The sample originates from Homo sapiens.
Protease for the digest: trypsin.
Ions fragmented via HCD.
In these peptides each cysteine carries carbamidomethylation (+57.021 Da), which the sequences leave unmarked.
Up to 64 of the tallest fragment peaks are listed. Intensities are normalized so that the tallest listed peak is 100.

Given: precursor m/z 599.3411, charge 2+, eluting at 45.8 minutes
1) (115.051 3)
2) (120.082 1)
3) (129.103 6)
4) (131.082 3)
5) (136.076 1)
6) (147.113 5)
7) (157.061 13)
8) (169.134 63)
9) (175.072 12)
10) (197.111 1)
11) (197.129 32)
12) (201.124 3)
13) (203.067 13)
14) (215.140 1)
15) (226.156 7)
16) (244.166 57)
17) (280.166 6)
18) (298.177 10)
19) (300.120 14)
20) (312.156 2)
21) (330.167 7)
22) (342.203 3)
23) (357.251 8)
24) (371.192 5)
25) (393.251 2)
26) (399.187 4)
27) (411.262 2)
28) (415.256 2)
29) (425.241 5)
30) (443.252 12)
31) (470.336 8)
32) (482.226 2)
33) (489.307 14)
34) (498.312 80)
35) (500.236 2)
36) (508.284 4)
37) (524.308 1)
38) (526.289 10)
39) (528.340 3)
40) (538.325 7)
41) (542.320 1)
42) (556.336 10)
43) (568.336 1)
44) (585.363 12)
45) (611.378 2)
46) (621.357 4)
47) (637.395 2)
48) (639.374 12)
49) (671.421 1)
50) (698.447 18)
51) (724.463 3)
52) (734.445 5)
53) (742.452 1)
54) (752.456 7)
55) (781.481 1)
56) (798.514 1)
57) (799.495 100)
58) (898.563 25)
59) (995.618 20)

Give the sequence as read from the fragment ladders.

The precursor's neutral mass is 1196.668 Da, given m/z 599.3411 and charge 2+.

y ladder, read from the C-terminal end, beginning with water plus a proton (19.018):
y1 147.113: +128.095 = K
y2 244.166: +97.053 = P
y3 357.251: +113.085 = L/I
y4 470.336: +113.085 = L/I
y5 585.363: +115.027 = perhaps D
y6 698.447: +113.084 = L/I
y7 799.495: +101.048 = T
y8 898.563: +99.068 = V
y9 995.618: +97.055 = P
Gap between the last y ion and the whole peptide (MH+): 202.06 = possibly D + S

b-ion ladder, read starting at the N-terminus, from a single proton (1.007):
b2 203.067: +202.060 = possibly A + M, or D + S
b3 300.120: +97.053 = P
b4 399.187: +99.067 = V
b5 500.236: +101.049 = T

So far the sequence reads <gap 202.060>PVTL<gap 115.027>LLPK, with masses in place of the unread parts. Any L could be I.

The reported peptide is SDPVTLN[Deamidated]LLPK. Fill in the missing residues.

- SD: calculated 202.059, observed 202.060
- N[Deamidated]: calculated 115.027, observed 115.027
Peptide mass: 1196.665 Da (calculated).

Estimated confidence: near certain
Fragment matches: y7 at 799.495, y9^2+ at 498.312, int(PV-CO) at 169.134, y2 at 244.166, int(PV) at 197.129, y8 at 898.563, y9 at 995.618, y6 at 698.447, b3 at 300.120, y9-H2O^2+ at 489.307, b2 at 203.067, int(PVTLN[Deamidated]L) at 639.374, a2 at 175.072, int(TLN[Deamidated]L) at 443.252, y5 at 585.363, int(PVT) at 298.177, int(PVTLN[Deamidated]) at 526.289, y4 at 470.336, y3 at 357.251, int(TLN[Deamidated]) at 330.167, y2-H2O at 226.156, int(PVT-H2O) at 280.166, y1-H2O at 129.103, y1 at 147.113, a4 at 371.192, b4 at 399.187, int(LN[Deamidated]L) at 342.203, int(VT) at 201.124, int(DPV) at 312.156, b5 at 500.236, b5-H2O at 482.226, int(PVTL) at 411.262, int(TL) at 215.140, y5-NH3 at 568.336, y7-H2O at 781.481